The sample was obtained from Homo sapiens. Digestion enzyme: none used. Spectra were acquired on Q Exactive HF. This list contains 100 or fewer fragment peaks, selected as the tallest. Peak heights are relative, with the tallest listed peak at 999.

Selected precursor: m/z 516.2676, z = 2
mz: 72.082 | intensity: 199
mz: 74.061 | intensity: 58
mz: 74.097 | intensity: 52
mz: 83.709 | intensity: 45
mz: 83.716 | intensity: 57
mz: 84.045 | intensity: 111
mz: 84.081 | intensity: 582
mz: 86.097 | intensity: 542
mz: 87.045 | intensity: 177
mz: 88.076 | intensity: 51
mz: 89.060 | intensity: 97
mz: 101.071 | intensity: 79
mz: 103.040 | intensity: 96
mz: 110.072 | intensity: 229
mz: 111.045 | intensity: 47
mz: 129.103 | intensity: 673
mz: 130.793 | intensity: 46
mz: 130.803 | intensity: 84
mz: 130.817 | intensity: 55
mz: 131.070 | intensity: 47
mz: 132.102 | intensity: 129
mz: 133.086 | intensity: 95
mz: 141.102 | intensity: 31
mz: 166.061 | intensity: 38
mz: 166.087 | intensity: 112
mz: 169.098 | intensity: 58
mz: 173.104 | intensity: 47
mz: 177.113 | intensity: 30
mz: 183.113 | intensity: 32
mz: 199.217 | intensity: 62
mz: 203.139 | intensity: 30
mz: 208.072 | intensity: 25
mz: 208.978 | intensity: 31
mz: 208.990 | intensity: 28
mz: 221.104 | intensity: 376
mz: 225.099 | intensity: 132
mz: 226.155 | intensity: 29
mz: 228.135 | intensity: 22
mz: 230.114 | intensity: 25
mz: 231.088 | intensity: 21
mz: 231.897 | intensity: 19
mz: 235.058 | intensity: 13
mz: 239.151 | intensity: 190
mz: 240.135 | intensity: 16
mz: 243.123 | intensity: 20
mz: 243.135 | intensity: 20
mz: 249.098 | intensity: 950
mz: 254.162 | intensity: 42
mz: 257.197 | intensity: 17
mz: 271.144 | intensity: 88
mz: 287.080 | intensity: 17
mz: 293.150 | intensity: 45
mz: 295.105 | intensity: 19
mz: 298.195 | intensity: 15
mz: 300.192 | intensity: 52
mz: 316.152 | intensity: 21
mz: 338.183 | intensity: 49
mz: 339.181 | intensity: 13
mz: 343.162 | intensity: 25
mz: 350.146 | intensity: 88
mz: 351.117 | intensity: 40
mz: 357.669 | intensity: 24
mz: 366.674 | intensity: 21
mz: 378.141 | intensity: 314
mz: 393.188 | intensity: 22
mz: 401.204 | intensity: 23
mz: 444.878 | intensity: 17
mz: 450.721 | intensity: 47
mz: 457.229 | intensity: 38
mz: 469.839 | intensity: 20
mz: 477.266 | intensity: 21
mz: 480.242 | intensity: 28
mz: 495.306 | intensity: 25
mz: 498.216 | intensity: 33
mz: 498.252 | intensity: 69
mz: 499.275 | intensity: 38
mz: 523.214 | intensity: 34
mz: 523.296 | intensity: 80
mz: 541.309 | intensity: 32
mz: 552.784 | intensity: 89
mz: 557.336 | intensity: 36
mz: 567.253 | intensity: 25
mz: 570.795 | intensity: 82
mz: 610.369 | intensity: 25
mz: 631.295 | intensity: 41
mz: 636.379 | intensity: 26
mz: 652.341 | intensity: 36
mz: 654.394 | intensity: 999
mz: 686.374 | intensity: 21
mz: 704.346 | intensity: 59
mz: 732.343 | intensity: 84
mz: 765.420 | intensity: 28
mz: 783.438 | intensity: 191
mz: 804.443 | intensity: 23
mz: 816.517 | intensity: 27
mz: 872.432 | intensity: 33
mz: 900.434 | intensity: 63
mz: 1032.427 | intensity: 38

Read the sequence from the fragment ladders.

With a charge of 2+, the precursor at m/z 516.2676 amounts to 1030.521 Da as a neutral molecule.

y ladder as read from the C-terminus, with water plus a proton (19.018) as the base:
y1 132.102: +113.084 = L/I
y2 203.139: +71.037 = A
y3 300.192: +97.053 = P
y5 557.336: +257.144 = possibly E + K, or R + T (order not shown)
y6 654.394: +97.058 = P
y7 783.438: +129.044 = E
From the final y ion to the whole peptide (MH+): 248.09 = possibly M(+15.99) + T (order not shown)

b series read N-terminus first; origin at a proton (1.007):
b2 249.098: +248.091 = possibly M(+15.99) + T (order not shown)
b3 378.141: +129.043 = E
b5 631.295: +253.154 = possibly P + R (order not shown)
b6 732.343: +101.048 = T
b8 900.434: +168.091 = possibly A + P (order not shown)
Interval from the last b ion to the full peptide (MH+ less H2O): 113.08 = L/I

Across the two ladders, b 631.295 to the complement of y 557.336: 156.10 = R

These singly charged ions give only part of the sequence: <gap 248.091>EPRTPAL. L = Leu or Ile.

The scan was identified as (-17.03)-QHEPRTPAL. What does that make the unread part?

248.091 = (-17.03)-QH (calculated 248.091)
Total: 1030.520 Da calculated, 1030.521 Da from the precursor.

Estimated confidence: 0.99
Ions assigned:
74.061 imm. T
84.045 a1
86.097 imm. L/I
101.071 imm. Q
110.072 imm. H
132.102 y1
141.102 internal PA-CO
169.098 internal PA
203.139 y2
221.104 a2
231.088 b2-H2O
249.098 b2
254.162 internal PR
300.192 y3
316.152 b5²⁺
350.146 a3
357.669 b6-H2O²⁺
366.674 b6²⁺
378.141 b3
450.721 b8²⁺
523.296 internal PRTPA
557.336 y5
631.295 b5
636.379 y6-H2O
654.394 y6
704.346 a6
732.343 b6
765.420 y7-H2O
783.438 y7
872.432 a8
900.434 b8